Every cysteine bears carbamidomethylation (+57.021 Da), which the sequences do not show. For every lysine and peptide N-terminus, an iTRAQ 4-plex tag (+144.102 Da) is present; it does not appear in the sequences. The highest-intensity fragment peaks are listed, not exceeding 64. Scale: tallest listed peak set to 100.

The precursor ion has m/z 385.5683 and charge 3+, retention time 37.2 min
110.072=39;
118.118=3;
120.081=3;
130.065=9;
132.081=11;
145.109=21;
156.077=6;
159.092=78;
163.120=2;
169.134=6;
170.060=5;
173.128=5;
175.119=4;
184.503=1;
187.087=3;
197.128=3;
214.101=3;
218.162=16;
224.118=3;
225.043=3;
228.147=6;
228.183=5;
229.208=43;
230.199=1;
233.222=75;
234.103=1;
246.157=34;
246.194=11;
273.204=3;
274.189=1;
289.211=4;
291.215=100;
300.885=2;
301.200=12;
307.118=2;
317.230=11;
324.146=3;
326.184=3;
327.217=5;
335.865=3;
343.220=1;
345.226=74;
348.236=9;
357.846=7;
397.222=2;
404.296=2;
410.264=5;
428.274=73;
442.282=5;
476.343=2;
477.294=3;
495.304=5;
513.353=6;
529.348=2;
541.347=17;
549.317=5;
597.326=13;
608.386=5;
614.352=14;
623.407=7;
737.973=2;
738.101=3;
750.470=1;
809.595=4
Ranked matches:
1. TVPVWHK (firm, 99%)
Modifications: only the fixed ones
Calculated monoisotopic mass: 1153.6851 Da
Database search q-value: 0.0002
Residues whose order the peaks leave open: none
Fragment matches: immonium H 110.072, whole tag 145.109, immonium W 159.092, internal VP-CO 169.134, internal VP 197.128, a(1)+ 218.162, b(1)+ 246.157, y(1)-H2O+ 273.204, y(1)-NH3+ 274.189, y(1)+ 291.215, a(2)+ 317.230, internal WH 324.146, b(2)-H2O+ 327.217, b(2)+ 345.226, y(2)-H2O+ 410.264, y(2)+ 428.274, b(3)+ 442.282, a(4)+ 513.353, b(4)+ 541.347, y(3)-NH3+ 597.326, y(3)+ 614.352

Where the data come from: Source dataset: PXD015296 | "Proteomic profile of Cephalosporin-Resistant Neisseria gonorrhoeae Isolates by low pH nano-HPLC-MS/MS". The sample was prepared from Neisseria gonorrhoeae. Sample conditions: material: cells; medium: GC agar; time: 20 h growth; extract: whole-cell lysate, tryptic peptides; itraq channels: reference strain ATCC 49226 (114) and three cephalosporin-resistant clinical isolates (115, 116, 117). The sample was digested using trypsin. The mass spectrometer used for acquisition was Q Exactive.